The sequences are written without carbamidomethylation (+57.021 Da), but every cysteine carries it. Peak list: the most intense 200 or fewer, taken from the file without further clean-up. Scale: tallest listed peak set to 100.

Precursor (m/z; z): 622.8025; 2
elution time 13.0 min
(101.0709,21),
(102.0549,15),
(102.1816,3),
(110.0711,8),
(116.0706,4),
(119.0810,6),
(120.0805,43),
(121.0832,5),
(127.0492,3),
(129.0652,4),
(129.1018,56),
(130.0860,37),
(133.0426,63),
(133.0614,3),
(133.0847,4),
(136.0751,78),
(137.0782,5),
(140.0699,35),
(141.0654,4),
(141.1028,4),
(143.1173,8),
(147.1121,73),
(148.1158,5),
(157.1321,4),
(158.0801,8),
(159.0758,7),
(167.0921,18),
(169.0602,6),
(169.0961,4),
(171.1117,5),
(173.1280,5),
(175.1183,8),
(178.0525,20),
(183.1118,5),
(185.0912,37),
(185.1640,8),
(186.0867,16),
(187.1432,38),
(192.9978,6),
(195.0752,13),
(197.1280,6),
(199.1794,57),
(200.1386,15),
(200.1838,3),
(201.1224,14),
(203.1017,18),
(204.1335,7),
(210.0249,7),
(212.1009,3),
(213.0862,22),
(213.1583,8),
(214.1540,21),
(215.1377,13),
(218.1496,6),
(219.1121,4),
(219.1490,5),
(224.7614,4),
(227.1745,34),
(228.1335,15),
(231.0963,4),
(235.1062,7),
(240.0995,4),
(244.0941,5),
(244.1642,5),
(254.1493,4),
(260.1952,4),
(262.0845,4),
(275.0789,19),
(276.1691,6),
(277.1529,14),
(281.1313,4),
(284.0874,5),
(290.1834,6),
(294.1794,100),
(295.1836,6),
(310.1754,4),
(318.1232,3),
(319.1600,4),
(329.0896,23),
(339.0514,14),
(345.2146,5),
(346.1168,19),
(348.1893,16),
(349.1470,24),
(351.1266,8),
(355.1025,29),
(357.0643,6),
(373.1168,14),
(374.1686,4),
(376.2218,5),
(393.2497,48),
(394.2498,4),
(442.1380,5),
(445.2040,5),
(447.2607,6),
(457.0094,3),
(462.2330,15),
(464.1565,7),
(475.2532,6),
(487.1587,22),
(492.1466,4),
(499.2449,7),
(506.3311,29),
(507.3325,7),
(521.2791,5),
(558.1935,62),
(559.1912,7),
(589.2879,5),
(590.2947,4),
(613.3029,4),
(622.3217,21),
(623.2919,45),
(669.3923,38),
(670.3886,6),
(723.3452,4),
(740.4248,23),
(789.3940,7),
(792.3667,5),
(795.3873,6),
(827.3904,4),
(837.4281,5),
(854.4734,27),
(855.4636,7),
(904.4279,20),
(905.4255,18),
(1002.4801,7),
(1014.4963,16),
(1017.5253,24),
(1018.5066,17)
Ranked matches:
- ETCNAYIVFK 99%
Modifications: only the fixed ones
Chemical formula: C56H85N13O17S
Calculated mass: 1243.5907 Da
Precursor mass error: -0.2 ppm
Explained intensity: 53%
Bonds covered: 8 of 9
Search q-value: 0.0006
Precursor neutral mass: 1243.590 Da
Order not fixed by the main ion series: E1-T2
Explained peaks:
294.18,y2
136.08,immonium Y
147.11,y1
133.04,immonium C(cam)
558.19,b5-H2O
129.10,y1-H2O
393.25,y3
120.08,immonium F
669.39,y5
130.09,y1-NH3
506.33,y4
854.47,y7
349.15,int(NAY)
740.42,y6
487.16,b4-H2O
213.09,b2-H2O
275.08,int(CN)
346.12,int(CNA)
203.10,a2
348.19,int(AYI)
186.09,int(NA)
1014.50,y8
102.05,a1
462.23,int(NAYI)
277.15,y2-NH3
373.12,b3-H2O
185.16,int(IV-CO)
213.16,int(IV)
507.33,y4 iso1
235.11,int(AY)
499.24,y8-NH3++
295.18,y2 iso1
276.17,y2-H2O
447.26,int(AYIV)
148.12,y1 iso1
376.22,y3-NH3
121.08,immonium F iso1
137.08,immonium Y iso1
262.08,int(TC)
231.10,b2
394.25,y3 iso1

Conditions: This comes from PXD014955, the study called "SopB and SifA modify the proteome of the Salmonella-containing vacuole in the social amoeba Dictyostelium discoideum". Organisms in this study: Dictyostelium discoideum and Salmonella enterica subsp. enterica serovar Typhimurium str. 14028S. Sample conditions: fraction: gel slice 4. Proteins were digested with trypsin. Instrument = Q Exactive; fragmentation = HCD.